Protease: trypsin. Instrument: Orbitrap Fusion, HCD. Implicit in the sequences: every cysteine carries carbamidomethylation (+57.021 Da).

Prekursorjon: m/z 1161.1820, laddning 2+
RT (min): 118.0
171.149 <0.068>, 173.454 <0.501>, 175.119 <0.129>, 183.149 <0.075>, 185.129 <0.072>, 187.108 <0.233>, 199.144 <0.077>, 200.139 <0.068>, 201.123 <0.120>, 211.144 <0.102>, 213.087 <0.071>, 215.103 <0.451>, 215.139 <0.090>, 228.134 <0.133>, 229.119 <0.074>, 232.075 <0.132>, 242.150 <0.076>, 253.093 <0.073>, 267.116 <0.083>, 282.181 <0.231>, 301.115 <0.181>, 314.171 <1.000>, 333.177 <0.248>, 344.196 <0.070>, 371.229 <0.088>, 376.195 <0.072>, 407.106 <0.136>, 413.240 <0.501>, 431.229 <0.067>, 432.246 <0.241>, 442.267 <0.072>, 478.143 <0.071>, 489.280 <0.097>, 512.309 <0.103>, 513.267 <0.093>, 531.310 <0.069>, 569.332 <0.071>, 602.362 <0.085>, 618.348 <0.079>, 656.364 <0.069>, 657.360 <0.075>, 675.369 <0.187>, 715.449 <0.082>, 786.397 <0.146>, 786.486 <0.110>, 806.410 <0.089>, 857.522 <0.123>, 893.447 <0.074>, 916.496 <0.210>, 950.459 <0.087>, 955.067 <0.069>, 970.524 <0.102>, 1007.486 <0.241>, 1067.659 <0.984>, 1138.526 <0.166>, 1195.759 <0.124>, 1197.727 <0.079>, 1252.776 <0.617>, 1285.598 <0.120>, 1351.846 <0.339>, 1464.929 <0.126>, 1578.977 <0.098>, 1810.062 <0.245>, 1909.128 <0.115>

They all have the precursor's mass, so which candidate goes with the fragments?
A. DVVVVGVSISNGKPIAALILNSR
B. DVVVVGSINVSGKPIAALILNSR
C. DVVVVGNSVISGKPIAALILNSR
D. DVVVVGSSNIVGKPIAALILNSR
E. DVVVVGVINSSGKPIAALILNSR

Choice D (DVVVVGSSNIVGKPIAALILNSR).

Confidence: 99%
Identified fragments:
314.171  b3
1067.659  y10
1252.776  y12
413.240  b4
215.103  b2
1351.846  y13
1810.062  y18
187.108  a2
282.181  int. PIA
228.134  int. NI
175.119  y1
1464.929  y14
1195.759  y11
857.522  y8
1909.128  y19
786.486  y7
512.309  b5
211.144  int. PI
970.524  b10
1578.977  y15
489.280  y4
602.362  y5
715.449  y6
199.144  int. VV
183.149  int. PI-CO
185.129  int. IA
376.195  y3
569.332  b6
955.067  y19++
656.364  b7
171.149  int. VV-CO
200.139  int. NI-CO
Another precursor seems to contribute: VSIACMDFNFMGGSMGSVVGEK/2 at m/z 1162.01, with y3 333.177, b4 371.229, y4 432.246, y6 618.348, y7 675.369, y8 806.410, y9 893.447, y10 950.459, y11 1007.486, y12 1138.526, y13 1285.598